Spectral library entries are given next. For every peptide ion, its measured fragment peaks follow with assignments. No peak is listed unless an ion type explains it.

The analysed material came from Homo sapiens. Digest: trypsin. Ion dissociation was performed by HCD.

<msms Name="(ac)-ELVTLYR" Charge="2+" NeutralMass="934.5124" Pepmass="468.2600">
<mz>136.076 144.066 157.109 158.093 172.061 173.129 175.119 185.165 187.144 197.129 201.124 213.160 215.140 257.149 285.145 296.197 314.208 317.190 321.156 338.183 434.242 451.267 535.287 552.315 633.375 651.383 764.467</mz>
<intensity>7 9 2 8 15 1 35 25 11 3 4 5 7 4 30 6 2 1 16 12 2 14 5 100 7 39 10</intensity>
<label>"immonium Y" "a1" "y1-H2O" "y1-NH3" "b1" "internal VT-CO" "y1" "internal LV-CO" "internal TL-CO" "internal TL-H2O" "internal VT" "internal LV" "internal TL" "a2" "b2" "internal LVT-H2O" "internal LVT" "y5-H2O^2+" "y2-NH3" "y2" "y3-NH3" "y3" "y4-NH3" "y4" "y5-H2O" "y5" "y6"</label>
</msms>
How sure: high

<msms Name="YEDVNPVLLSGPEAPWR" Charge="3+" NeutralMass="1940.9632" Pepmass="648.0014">
<mz>127.088 136.077 155.083 169.135 173.130 175.120 197.131 199.109 199.182 201.125 212.104 227.104 227.177 265.119 293.113 298.141 310.214 311.172 329.147 378.197 395.195 406.709 408.143 441.226 458.253 512.270 529.290 604.230 621.255 658.336 718.308 755.388 795.389 799.373 800.351 812.408 817.375 881.427 899.442 913.438 930.463 1012.529 1125.611</mz>
<intensity>5 38 9 18 4 14 17 3 10 13 4 9 5 18 17 5 10 5 3 52 29 9 15 14 36 3 41 5 50 20 29 71 3 4 11 79 26 4 100 11 25 47 44</intensity>
<label>"internal GP-CO" "immonium Y" "internal GP" "internal PV-CO" "internal LS-CO" "y1" "internal PV" "internal PE-CO" "internal LL-CO" "internal LS" "internal NP" "internal PE" "internal LL" "a2" "b2" "internal PEA" "internal PVL" "internal VNP" "internal DVN" "y6^2+" "internal PEAP" "y7^2+" "b3" "y3-NH3" "y3" "y4-NH3" "y4" "b5-NH3" "b5" "y5" "b6" "y6" "y7-NH3" "b7-H2O" "b7-NH3" "y7" "b7" "y8-H2O" "y8" "b8-NH3" "b8" "y9" "y10"</label>
</msms>
How sure: very high

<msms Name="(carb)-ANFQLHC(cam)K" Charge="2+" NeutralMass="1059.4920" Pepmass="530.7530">
<mz>84.045 84.081 86.097 87.056 101.071 110.072 115.051 120.081 129.102 130.086 147.113 229.093 251.151 276.134 298.097 307.143 348.166 359.134 376.163 390.175 416.711 444.202 465.222 473.732 522.240 557.287 668.323 685.347 832.413 946.457</mz>
<intensity>31 58 100 74 17 53 57 81 88 40 64 53 14 17 16 78 13 7 24 10 18 64 6 16 14 56 25 45 31 7</intensity>
<label>"immonium Q-NH3" "immonium K-NH3" "immonium L/I" "a1" "immonium Q" "immonium H" "b1" "immonium F" "y1-H2O" "y1-NH3" "y1" "b2" "internal LH" "internal FQ" "internal HC(cam)" "y2" "a3" "b3-NH3" "b3" "internal NFQ" "y6^2+" "y3" "y7-NH3^2+" "y7^2+" "precursor-NH3^2+" "y4" "y5-NH3" "y5" "y6" "y7"</label>
</msms>
How sure: very high